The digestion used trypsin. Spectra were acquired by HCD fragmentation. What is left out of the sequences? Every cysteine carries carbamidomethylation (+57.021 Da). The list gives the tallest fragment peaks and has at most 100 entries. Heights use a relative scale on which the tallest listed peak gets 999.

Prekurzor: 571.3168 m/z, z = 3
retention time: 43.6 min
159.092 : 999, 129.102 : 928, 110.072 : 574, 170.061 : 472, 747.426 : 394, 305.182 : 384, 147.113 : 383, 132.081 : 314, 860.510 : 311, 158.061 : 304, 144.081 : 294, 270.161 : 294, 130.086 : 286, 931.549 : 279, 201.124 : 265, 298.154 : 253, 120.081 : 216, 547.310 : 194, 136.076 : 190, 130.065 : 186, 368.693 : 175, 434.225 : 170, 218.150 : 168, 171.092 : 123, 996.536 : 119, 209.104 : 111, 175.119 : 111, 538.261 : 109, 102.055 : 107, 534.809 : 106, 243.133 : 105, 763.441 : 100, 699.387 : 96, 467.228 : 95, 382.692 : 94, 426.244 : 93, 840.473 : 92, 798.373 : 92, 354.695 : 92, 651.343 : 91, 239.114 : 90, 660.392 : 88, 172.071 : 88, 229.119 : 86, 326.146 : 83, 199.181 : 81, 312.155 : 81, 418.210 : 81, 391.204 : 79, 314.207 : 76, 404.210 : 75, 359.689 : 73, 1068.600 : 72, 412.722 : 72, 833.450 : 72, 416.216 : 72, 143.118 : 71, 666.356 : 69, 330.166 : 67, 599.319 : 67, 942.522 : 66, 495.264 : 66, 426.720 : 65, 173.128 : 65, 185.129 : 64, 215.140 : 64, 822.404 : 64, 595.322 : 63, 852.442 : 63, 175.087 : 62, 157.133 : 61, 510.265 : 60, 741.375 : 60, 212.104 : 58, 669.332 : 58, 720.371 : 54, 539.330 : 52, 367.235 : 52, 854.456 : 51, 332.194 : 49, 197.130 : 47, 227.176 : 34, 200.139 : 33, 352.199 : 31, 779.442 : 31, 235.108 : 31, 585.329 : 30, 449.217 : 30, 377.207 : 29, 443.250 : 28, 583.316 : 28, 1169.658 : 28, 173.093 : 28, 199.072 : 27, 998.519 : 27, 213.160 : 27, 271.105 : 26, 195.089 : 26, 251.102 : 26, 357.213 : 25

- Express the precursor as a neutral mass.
  Result 1710.929 Da; calc: (m/z − 1.00728) × 3.

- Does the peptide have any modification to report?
  No, nothing to report.

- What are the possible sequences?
  WKDLTHAISILESAK
Confidence: 99%
Alternative assignments: none

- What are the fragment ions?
  102.055: immonium E, 110.072: immonium H, 129.102: y1-H2O, 130.086: y1-NH3, 147.113: y1, 157.133: internal-AI-CO, 159.092: immonium W, 185.129: internal-AI, 197.130: internal-LT-H2O, 199.181: internal-IL-CO, 200.139: y2-H2O, 201.124: y2-NH3, 209.104: y4-NH3^2, 215.140: internal-LT, 218.150: y2, 227.176: internal-IL, 229.119: internal-DL, 239.114: internal-TH, 243.133: internal-LE, 298.154: b2-NH3, 305.182: y3, 312.155: internal-DLT-H2O, 314.207: internal-ISI, 330.166: internal-DLT, 352.199: internal-LTH, 357.213: internal-KDL, 382.692: b6-NH3^2, 391.204: b6^2, 416.216: y4-H2O, 418.210: b7-NH3^2, 426.720: b7^2, 434.225: y4, 443.250: internal-SILE, 467.228: internal-DLTH, 534.809: y10^2, 547.310: y5, 583.316: b10^2, 585.329: y11^2, 660.392: y6, 699.387: y13^2, 747.426: y7, 763.441: y14^2, 852.442: b7, 860.510: y8, 931.549: y9, 1068.600: y10, 1169.658: y11

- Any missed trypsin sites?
  It contains 1, located after K2.

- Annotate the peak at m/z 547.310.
  m/z 547.310 = y5; the last 5 residues (LESAK), charge 1+.

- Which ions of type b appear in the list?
  b6, b7 and b10.